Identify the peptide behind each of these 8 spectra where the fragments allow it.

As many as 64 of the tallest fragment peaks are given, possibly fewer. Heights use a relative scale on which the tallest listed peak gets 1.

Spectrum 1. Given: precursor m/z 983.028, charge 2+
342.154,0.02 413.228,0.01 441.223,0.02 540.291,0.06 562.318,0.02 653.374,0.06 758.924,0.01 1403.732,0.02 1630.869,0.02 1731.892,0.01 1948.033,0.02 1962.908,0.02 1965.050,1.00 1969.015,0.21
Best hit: GFHVVIGHASDLVALNTSK
Estimated probability: 90%
Alternatives: none
Elemental formula: C88H141N25O26 | Theoretical neutral mass: 1964.0480 Da | Precursor neutral mass: 1964.041 Da
Peak identities: 1965.05 (precursor), 653.37 (b6), 540.29 (b5), 441.22 (b4), 562.32 (y5), 342.15 (b3), 1403.73 (b14), 1630.87 (b16), 1731.89 (b17), 758.92 (b15^2+), 413.23 (a4)

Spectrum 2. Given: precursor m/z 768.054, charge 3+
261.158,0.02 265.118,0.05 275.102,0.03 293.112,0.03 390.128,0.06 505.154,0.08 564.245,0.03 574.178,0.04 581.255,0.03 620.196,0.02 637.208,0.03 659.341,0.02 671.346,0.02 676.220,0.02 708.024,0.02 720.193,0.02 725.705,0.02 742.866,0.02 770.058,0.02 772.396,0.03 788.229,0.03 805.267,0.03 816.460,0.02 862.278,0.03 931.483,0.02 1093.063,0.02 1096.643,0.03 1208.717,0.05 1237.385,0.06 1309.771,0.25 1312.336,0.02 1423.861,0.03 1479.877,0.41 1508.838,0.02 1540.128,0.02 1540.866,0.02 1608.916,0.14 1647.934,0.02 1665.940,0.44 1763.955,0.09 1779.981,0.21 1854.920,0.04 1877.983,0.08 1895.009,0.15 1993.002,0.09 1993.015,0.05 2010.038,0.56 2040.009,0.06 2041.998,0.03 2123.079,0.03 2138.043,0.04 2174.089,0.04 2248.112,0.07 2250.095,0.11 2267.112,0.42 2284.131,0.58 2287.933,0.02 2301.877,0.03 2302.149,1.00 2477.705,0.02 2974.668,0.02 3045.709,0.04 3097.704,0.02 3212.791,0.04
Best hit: EYDDNGEGITIFRPLHLANK
Estimated probability: 90%
Alternatives: none
Elemental formula: C102H156N28O33 | Theoretical neutral mass: 2301.1390 Da | Precursor neutral mass: 2301.140 Da
Peak identities: 2302.15 (precursor), 2010.04 (y18), 1665.94 (y15), 1479.88 (y13), 1309.77 (y11), 1779.98 (y16), 1895.01 (y17), 1608.92 (y14), 505.15 (b4-H2O), 1877.98 (y17-NH3), 390.13 (b3-H2O), 265.12 (a2), 1208.72 (y10), 1993.02 (y18-NH3), 2138.04 (b19-H2O), 862.28 (b8-H2O), 2042.00 (b18), 275.10 (b2-H2O), 637.21 (b5), 805.27 (b7-H2O), 293.11 (b2), 261.16 (y2), 676.22 (b6-H2O), 1647.93 (y15-H2O)

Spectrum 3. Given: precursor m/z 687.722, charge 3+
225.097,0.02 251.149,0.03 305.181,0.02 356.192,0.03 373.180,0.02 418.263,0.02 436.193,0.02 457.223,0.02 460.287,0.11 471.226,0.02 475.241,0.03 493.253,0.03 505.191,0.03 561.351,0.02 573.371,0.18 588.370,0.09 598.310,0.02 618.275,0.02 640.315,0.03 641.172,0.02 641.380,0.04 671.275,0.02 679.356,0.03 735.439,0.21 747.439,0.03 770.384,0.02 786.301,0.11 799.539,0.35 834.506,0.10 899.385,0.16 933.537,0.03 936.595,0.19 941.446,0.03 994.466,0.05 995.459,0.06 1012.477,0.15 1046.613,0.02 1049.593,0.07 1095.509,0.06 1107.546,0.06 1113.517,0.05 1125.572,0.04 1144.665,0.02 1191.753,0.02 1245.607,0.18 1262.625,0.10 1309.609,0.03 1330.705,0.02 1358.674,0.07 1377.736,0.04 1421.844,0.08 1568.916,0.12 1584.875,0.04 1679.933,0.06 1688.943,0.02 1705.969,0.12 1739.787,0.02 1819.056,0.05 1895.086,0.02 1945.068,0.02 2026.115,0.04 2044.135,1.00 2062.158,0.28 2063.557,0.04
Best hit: QNLHFTEAALHLLLTLAR
Estimated probability: 99%
Alternatives: none
Elemental formula: C94H153N27O25 | Theoretical neutral mass: 2060.1531 Da | Precursor neutral mass: 2060.144 Da
Peak identities: 799.54 (y7), 936.60 (y8), 1245.61 (b11-NH3), 573.37 (y5), 1012.48 (b9), 1705.97 (y15), 1568.92 (y14), 460.29 (y4), 1262.63 (b11), 1421.84 (y13), 1358.67 (b12-NH3), 995.46 (b9-NH3), 1107.55 (b10-H2O), 1819.06 (y16), 994.47 (b9-H2O), 1125.57 (b10), 679.36 (b12-H2O^2+), 356.19 (b3), 640.32 (b5), 493.25 (b4), 941.45 (b8), 251.15 (internal-LH), 475.24 (b4-H2O), 1191.75 (y11), 225.10 (b2-H2O), 1688.94 (y15-NH3), 471.23 (b8^2+)

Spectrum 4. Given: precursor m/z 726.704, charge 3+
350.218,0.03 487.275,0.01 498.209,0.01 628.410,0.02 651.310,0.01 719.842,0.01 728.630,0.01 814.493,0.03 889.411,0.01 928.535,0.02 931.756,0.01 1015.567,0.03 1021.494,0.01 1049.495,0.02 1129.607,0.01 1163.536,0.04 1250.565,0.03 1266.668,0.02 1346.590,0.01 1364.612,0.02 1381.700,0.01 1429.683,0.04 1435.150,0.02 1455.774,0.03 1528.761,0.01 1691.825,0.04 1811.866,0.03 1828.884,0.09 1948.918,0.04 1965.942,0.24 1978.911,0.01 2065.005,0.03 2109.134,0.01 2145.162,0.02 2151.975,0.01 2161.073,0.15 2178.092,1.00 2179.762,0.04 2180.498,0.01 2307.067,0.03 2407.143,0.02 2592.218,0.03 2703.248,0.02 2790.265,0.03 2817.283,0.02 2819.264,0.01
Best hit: IVHHYFDHNSNWNLLIR
Estimated probability: 99%
Alternatives: none
Elemental formula: C101H144N30O25 | Theoretical neutral mass: 2177.0919 Da | Precursor neutral mass: 2177.090 Da
Peak identities: 2178.09 (precursor), 1965.94 (y15), 1828.88 (y14), 1163.54 (b9), 1948.92 (y15-NH3), 1691.83 (y13), 2065.01 (y16), 1250.57 (b10), 814.49 (y6), 350.22 (b3), 1811.87 (y14-NH3), 1015.57 (y8), 1364.61 (b11), 928.54 (y7), 1266.67 (y10), 1049.50 (b8), 628.41 (y5), 1528.76 (y12), 487.28 (b4), 889.41 (b14^2+), 1129.61 (y9), 1346.59 (b11-H2O), 1381.70 (y11), 1021.49 (a8)

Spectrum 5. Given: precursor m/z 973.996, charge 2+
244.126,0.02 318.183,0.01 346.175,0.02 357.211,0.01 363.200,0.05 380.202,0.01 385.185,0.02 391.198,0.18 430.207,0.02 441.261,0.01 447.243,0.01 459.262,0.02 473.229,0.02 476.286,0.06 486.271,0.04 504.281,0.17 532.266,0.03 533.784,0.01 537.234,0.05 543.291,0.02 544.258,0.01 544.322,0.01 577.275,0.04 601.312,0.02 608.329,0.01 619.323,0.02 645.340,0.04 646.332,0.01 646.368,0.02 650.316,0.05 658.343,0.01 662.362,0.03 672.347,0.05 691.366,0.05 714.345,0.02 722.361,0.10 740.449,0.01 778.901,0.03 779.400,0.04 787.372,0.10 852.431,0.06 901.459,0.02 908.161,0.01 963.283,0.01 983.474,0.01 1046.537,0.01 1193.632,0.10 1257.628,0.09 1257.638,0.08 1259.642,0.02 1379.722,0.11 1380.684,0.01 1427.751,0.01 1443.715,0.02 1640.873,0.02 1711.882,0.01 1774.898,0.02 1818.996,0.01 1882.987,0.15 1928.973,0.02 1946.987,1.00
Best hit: TAAFIWPM[+15.9949]LIHIM[+15.9949]DQK
Estimated probability: 99%
Alternatives: none
Elemental formula: C90H139N21O23S2 | Theoretical neutral mass: 1945.9794 Da | Precursor neutral mass: 1945.977 Da
Peak identities: 1946.99 (precursor), 391.20 (b4), 504.28 (b5), 722.36 (y11^2+), 1193.63 (y10-CH4SO), 787.37 (y6), 1257.63 (y10), 852.43 (y13^2+), 476.29 (a5), 672.35 (b6-H2O), 363.20 (a4), 537.23 (y4), 650.32 (y5), 779.40 (b13^2+), 486.27 (b5-H2O), 778.90 (y12^2+), 244.13 (b3), 1774.90 (y14), 1443.72 (y11), 544.26 (internal-IWPM[+15.9949])

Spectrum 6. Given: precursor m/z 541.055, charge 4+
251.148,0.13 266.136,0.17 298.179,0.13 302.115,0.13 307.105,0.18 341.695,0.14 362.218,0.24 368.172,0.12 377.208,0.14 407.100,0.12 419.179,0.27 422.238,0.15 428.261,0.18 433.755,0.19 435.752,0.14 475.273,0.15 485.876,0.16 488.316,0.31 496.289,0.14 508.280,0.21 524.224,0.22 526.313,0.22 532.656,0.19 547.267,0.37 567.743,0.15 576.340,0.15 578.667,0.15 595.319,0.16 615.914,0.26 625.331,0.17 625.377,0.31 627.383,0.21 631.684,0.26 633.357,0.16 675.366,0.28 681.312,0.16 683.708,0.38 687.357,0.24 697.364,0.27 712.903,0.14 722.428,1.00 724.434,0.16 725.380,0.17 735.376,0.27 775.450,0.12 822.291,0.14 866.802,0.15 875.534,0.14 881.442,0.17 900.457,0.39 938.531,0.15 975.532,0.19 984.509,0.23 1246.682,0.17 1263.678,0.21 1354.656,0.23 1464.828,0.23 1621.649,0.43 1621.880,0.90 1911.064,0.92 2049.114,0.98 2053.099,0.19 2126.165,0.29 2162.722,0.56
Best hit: LHFRIQAALHLWKKPSTD
Estimated probability: 90%
Alternatives: none
Elemental formula: C101H157N29O24 | Theoretical neutral mass: 2160.1956 Da | Precursor neutral mass: 2160.191 Da
Peak identities: 1911.06 (y16), 547.27 (y5), 675.37 (y6), 419.18 (y4), 433.76 (b7^2+), 496.29 (b12^3+), 251.15 (b2)

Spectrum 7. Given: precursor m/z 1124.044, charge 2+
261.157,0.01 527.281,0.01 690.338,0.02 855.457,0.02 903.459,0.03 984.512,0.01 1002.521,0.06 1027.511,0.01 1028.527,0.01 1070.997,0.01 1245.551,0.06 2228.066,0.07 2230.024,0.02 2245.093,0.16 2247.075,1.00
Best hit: LEGGVAYNVVPATM[+15.9949]SASFDFR
Estimated probability: 60%
Alternatives: none
Precursor neutral mass: 2246.073 Da
Peak identities: 2247.08 (precursor), 1002.52 (b10), 1245.55 (y11), 903.46 (b9), 690.34 (b7), 527.28 (b6), 984.51 (b10-H2O)

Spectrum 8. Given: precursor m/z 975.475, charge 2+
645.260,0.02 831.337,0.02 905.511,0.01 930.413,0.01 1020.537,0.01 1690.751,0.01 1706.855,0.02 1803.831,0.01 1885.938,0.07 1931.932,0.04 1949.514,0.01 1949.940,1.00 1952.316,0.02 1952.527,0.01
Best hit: SHGSFEWVDSM[+15.9949]LVQALK
Estimated probability: 90%
Alternatives: none
Elemental formula: C87H132N22O27S | Theoretical neutral mass: 1948.9353 Da | Precursor neutral mass: 1948.935 Da
Peak identities: 1949.94 (precursor), 645.26 (b6), 831.34 (b7), 905.51 (y8), 930.41 (b8), 1020.54 (y9), 1690.75 (b15), 1803.83 (b16)

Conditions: The material is from Mus musculus. Proximity-biotinylated lysates (1 mg) digested with LysC/trypsin; biotinylated peptides enriched with anti-biotin antibody beads; C18 Stage tips; nanoElute C18 90 min gradient; timsTOF Pro positive mode PASEF. Digestion protease: trypsin. Instrument = timsTOF Pro. The software merged each recognised isotope cluster into one peak at charge 1.